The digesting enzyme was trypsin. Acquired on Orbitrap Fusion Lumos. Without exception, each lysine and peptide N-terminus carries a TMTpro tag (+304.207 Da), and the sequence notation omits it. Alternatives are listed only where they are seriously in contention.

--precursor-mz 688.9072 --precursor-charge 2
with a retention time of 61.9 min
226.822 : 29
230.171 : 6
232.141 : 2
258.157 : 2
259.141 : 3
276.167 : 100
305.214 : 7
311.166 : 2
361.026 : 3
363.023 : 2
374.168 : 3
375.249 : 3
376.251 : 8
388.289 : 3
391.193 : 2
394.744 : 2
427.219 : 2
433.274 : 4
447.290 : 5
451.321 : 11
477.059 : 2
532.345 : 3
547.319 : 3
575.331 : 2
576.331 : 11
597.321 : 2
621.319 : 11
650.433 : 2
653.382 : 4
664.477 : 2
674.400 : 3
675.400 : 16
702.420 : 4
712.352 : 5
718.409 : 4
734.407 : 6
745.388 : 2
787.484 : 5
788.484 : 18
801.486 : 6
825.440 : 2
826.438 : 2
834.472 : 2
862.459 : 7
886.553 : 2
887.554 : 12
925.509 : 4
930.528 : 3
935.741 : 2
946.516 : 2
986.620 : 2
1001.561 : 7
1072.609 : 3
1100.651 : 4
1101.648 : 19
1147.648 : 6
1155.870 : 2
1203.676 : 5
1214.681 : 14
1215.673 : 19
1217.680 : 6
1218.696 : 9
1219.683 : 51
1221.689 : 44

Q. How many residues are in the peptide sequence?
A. 10 residues in total.

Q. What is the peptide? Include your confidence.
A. AAEVLVVDTR
Confidence: 0.99

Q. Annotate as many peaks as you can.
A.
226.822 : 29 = ?
230.171 : 6 = ?
232.141 : 2 = ?
258.157 : 2 = y(2)-H2O
259.141 : 3 = y(2)-NH3
276.167 : 100 = y(2)
305.214 : 7 = tag ion
311.166 : 2 = ?
361.026 : 3 = ?
363.023 : 2 = ?
374.168 : 3 = y(3)-NH3
375.249 : 3 = ?
376.251 : 8 = b(1)
388.289 : 3 = ?
391.193 : 2 = y(3)
394.744 : 2 = ?
427.219 : 2 = ?
433.274 : 4 = ?
447.290 : 5 = b(2)
451.321 : 11 = ?
477.059 : 2 = ?
532.345 : 3 = ?
547.319 : 3 = ?
575.331 : 2 = ?
576.331 : 11 = b(3)
597.321 : 2 = ?
621.319 : 11 = ?
650.433 : 2 = ?
653.382 : 4 = ?
664.477 : 2 = ?
674.400 : 3 = ?
675.400 : 16 = b(4)
702.420 : 4 = y(6)
712.352 : 5 = ?
718.409 : 4 = ?
734.407 : 6 = ?
745.388 : 2 = ?
787.484 : 5 = ?
788.484 : 18 = b(5)
801.486 : 6 = y(7)
825.440 : 2 = ?
826.438 : 2 = ?
834.472 : 2 = ?
862.459 : 7 = ?
886.553 : 2 = ?
887.554 : 12 = b(6)
925.509 : 4 = ?
930.528 : 3 = y(8)
935.741 : 2 = ?
946.516 : 2 = ?
986.620 : 2 = b(7)
1001.561 : 7 = y(9)
1072.609 : 3 = ?
1100.651 : 4 = ?
1101.648 : 19 = b(8)
1147.648 : 6 = ?
1155.870 : 2 = ?
1203.676 : 5 = ?
1214.681 : 14 = ?
1215.673 : 19 = ?
1217.680 : 6 = ?
1218.696 : 9 = ?
1219.683 : 51 = ?
1221.689 : 44 = ?

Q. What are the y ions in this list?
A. y2, y3, y6, y7, y8 and y9.

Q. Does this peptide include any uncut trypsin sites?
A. Zero missed sites.

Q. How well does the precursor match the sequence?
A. Using the theoretical m/z of 688.9071, one obtains an error of +0.2 ppm.

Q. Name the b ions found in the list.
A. b1, b2, b3, b4, b5, b6, b7 and b8.